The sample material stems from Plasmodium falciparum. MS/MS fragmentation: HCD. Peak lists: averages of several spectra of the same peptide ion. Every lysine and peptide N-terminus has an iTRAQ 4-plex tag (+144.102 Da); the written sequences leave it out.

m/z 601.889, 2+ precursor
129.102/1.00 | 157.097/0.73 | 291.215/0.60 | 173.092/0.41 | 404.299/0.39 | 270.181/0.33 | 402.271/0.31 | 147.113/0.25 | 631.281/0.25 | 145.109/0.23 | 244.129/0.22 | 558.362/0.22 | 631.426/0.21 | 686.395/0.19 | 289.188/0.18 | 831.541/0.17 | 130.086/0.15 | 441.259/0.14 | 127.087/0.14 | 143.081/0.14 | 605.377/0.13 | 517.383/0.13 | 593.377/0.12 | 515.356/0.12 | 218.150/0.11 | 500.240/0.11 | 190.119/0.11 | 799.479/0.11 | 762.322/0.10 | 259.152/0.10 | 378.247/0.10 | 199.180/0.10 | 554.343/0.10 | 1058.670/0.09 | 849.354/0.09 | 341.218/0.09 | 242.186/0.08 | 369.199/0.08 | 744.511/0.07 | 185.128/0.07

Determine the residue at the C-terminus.
Lysine (K).

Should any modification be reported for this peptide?
The answer is no.

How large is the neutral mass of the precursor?
1201.763 Da, where the mass equals 2 times (m/z − 1.00728).

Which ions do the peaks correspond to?
m/z 291.215: y1 +K
m/z 404.299: y2 +L
m/z 517.383: y3 +L
m/z 631.426: y4 +N
m/z 744.511: y5 +L
m/z 831.541: y6 +S
m/z 259.152: b1 +N
m/z 686.395: b5
m/z 799.479: b6 +L
m/z 441.259: b3-H2O
m/z 554.343: b4-H2O
m/z 593.377: precursor-NH3^2+
m/z 341.218: internal-LNL
m/z 145.109: tag ion

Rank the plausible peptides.
1. NISLNLLK: confident, 99%

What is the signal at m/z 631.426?
The signal at m/z 631.426 corresponds to y4, namely the last 4 residues (NLLK), charge 1+.

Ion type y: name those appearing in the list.
y1, y2, y3, y4, y5 and y6.

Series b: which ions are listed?
b1, b5 and b6.